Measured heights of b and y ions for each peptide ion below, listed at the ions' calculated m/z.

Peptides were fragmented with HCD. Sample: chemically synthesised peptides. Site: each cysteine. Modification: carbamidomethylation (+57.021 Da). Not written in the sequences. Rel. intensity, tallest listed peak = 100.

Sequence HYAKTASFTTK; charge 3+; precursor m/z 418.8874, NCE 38
147.113=49% = y1
248.160=36% = y2
301.130=100% = b2
301.158=12% = b5++
349.208=32% = y3
372.167=28% = b3
496.277=19% = y4
500.262=13% = b4
583.309=28% = y5
654.346=25% = y6
755.393=11% = y7

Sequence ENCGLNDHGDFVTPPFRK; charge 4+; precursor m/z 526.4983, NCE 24
147.113=1% = y1
244.093=5% = b2
274.171=1% = y4++
322.698=83% = y5++
373.221=18% = y6++
404.123=2% = b3
434.231=5% = y11+++
450.282=1% = y3
472.574=13% = y12+++
510.588=61% = y13+++
547.335=34% = y4
548.283=30% = y14+++
556.707=2% = b10++
567.290=100% = y15+++
582.314=2% = y10++
620.633=57% = y16+++
630.241=14% = b11++
644.388=69% = y5
658.648=4% = y17+++
679.775=8% = b12++
730.299=4% = b13++
745.436=16% = y6
765.378=5% = y13++

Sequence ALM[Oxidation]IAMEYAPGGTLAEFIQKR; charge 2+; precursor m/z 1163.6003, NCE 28
332.164=14% = b3
431.272=6% = y3
516.285=15% = b5
647.326=9% = b6
691.425=8% = y5
776.368=16% = b7
905.961=8% = y16++
939.431=8% = b8
941.480=8% = y17++
1010.469=12% = b9
1316.732=100% = y12
1387.769=26% = y13
1550.833=22% = y14
1679.875=18% = y15
1810.916=8% = y16

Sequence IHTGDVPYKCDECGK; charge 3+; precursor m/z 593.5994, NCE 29
147.113=45% = y1
204.134=19% = y2
251.150=50% = b2
352.198=10% = b3
364.165=15% = y3
524.246=9% = b5
578.742=36% = y9++
628.276=31% = y10++
714.300=9% = y12++
764.824=100% = y13++
768.265=36% = y6
896.360=12% = y7
1059.423=9% = y8
1156.476=18% = y9

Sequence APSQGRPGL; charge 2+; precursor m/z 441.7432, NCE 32
132.102=2% = y1
169.097=10% = b2
256.129=2% = b3
286.176=9% = y3
314.182=1% = y6++
357.698=1% = y7++
376.196=5% = b8++
384.188=1% = b4
406.225=47% = y8++
499.299=30% = y5
597.310=1% = b6
627.357=26% = y6
714.389=100% = y7
811.442=9% = y8

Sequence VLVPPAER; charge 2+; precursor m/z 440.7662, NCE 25
175.119=1% = y1
213.160=66% = b2
236.629=2% = y4++
285.156=65% = y5++
312.228=11% = b3
334.690=12% = y6++
375.199=1% = y3
409.281=1% = b4
472.251=13% = y4
569.304=100% = y5
668.373=32% = y6
781.457=3% = y7

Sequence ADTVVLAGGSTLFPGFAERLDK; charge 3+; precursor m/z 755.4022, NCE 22
147.113=3% = y1
187.071=4% = b2
288.119=14% = b3
387.187=24% = b4
468.251=10% = y8++
486.256=27% = b5
590.311=7% = y10++
599.340=24% = b6
646.854=6% = y11++
670.377=21% = b7
740.893=9% = y13++
769.404=25% = y14++
797.915=100% = y15++
833.433=84% = y16++
889.975=97% = y17++
939.510=59% = y18++
989.044=8% = y19++
1032.547=10% = y9

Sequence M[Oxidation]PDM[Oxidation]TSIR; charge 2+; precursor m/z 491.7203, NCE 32
175.119=39% = y1
245.095=16% = b2
288.203=12% = y2
360.122=8% = b3
375.235=41% = y3
418.203=100% = y7++
476.283=42% = y4
623.318=37% = y5
738.345=50% = y6
835.398=48% = y7

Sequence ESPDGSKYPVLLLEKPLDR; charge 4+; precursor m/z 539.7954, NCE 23
175.119=3% = y1
217.082=6% = b2
250.645=2% = y4++
314.692=1% = y5++
328.534=4% = y8+++
366.229=8% = y9+++
379.214=4% = y6++
431.603=51% = y11+++
432.690=1% = b8++
435.756=26% = y7++
492.298=48% = y8++
500.283=9% = y4
528.656=4% = y13+++
548.840=100% = y9++
557.666=4% = y14+++
576.673=19% = y15+++
587.293=1% = b11++
598.374=24% = y10++
615.016=16% = y16+++
628.378=2% = y5
646.900=97% = y11++
661.354=1% = b18+++
676.377=4% = y18+++
701.310=1% = b7
728.432=5% = y12++
757.420=2% = y6
870.504=2% = y7

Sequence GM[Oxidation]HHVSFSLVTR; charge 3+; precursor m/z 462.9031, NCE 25
175.119=10% = y1
188.121=3% = y3++
205.064=4% = b2
240.095=6% = b4++
244.663=7% = y4++
276.167=29% = y2
288.179=6% = y5++
289.629=23% = b5++
333.145=43% = b6++
342.123=4% = b3
361.713=7% = y6++
375.235=99% = y3
405.229=1% = y7++
406.679=23% = b7++
450.195=31% = b8++
454.764=1% = y8++
479.182=31% = b4
488.319=60% = y4
506.737=12% = b9++
523.293=9% = y9++
556.271=2% = b10++
575.351=100% = y5
578.250=13% = b5
591.823=27% = y10++
606.795=1% = b11++
665.282=14% = b6
665.340=1% = y11++
722.420=42% = y6
809.452=37% = y7
812.351=7% = b7
899.383=8% = b8
908.520=7% = y8
1012.467=2% = b9

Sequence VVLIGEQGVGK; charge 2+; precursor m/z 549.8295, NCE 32
147.113=2% = y1
199.144=84% = b2
204.134=10% = y2
303.203=4% = y3
312.228=35% = b3
360.224=11% = y4
394.219=4% = y8++
425.312=1% = b4
450.761=2% = y9++
488.283=10% = y5
617.325=6% = y6
674.347=100% = y7
787.431=53% = y8
796.456=1% = b8
900.515=67% = y9
999.583=5% = y10

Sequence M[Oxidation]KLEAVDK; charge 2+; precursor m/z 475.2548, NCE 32
147.113=81% = y1
262.140=74% = y2
276.138=31% = b2
361.208=17% = y3
389.222=27% = b3
401.737=11% = y7++
432.245=28% = y4
561.288=49% = y5
589.301=11% = b5
674.372=100% = y6
688.370=11% = b6
802.467=19% = y7
803.397=9% = b7